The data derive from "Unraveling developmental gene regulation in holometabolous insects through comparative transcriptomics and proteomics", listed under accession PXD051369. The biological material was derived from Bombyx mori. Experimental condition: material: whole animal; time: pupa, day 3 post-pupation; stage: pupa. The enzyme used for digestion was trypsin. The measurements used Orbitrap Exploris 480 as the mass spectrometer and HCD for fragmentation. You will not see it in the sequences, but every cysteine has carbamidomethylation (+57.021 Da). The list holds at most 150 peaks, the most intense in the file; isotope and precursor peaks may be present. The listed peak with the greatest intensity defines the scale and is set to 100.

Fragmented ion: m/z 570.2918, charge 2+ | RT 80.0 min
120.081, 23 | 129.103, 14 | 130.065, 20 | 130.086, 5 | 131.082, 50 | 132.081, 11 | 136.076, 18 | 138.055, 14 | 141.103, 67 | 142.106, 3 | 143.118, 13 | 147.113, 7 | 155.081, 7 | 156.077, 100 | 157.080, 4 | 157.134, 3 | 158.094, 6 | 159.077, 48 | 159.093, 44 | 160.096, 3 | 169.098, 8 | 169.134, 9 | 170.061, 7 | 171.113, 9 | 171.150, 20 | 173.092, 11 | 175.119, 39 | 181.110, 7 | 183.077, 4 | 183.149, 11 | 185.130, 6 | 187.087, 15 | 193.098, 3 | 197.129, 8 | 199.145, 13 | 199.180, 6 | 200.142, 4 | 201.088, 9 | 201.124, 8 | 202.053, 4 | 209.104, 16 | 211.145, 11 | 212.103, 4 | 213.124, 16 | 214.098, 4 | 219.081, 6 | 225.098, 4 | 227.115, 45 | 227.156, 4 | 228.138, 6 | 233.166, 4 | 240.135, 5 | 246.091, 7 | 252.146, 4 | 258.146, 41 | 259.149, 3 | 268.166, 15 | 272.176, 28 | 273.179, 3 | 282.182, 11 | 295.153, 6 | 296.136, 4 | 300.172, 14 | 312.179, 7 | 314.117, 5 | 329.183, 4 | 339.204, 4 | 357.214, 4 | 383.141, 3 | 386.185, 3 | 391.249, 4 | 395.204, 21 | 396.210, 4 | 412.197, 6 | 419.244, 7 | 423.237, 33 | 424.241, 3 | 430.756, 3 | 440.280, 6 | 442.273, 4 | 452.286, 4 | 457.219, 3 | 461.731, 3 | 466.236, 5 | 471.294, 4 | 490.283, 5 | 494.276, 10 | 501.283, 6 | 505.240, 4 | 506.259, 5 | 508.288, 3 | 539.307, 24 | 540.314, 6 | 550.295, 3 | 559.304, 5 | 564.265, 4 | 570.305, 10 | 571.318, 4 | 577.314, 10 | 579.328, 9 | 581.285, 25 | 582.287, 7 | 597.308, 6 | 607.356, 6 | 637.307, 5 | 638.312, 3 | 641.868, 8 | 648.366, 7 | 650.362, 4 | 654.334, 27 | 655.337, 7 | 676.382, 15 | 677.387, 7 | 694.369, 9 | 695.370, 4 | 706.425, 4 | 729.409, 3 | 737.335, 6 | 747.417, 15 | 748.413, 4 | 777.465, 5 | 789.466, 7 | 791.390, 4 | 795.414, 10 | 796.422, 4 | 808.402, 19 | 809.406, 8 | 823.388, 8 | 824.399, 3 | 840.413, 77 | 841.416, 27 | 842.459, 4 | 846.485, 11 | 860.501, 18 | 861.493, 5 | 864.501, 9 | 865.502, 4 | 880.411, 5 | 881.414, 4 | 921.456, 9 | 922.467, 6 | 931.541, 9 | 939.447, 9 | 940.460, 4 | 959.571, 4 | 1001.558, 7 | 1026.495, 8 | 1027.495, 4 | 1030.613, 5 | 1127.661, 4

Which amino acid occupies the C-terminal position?
R = arginine.

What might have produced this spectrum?
LWWDNLHR
Match confidence: 0.99

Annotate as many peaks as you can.
y_6 at 840.413 | Imm-W at 159.093 | y_1 at 175.119 | a_2 at 272.176 | y_6 13C at 841.416 | y_5 at 654.334 | y_4 at 539.307 | b_2 at 300.172 | y_7 at 1026.495 | y_6-NH3 at 823.388 | y_5 13C at 655.337 | y_2 at 312.179 | y_1-NH3 at 158.094 | y_4 13C at 540.314 | y_2-NH3 at 295.153 | y_6-NH3²⁺ at 412.197 | y_5-NH3 at 637.307 | y_7-NH3²⁺ at 505.240 | y_7 13C at 1027.495 | a_2 13C at 273.179 | Imm-W 13C at 160.096 | y_6-NH3 13C at 824.399 | y_5-NH3 13C at 638.312

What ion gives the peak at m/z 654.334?
The peak at m/z 654.334 is the ion y_5, which here means the last 5 residues (DNLHR), charge 1+.

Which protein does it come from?
isopentenyl-diphosphate Delta-isomerase (693105, A0A8R1XCJ8), residues 227 to 234 (not unique: other genes encoding it, 2).

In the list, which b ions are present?
b2.

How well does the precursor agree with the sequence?
theoretical_mz=570.2909; error=+1.6 ppm.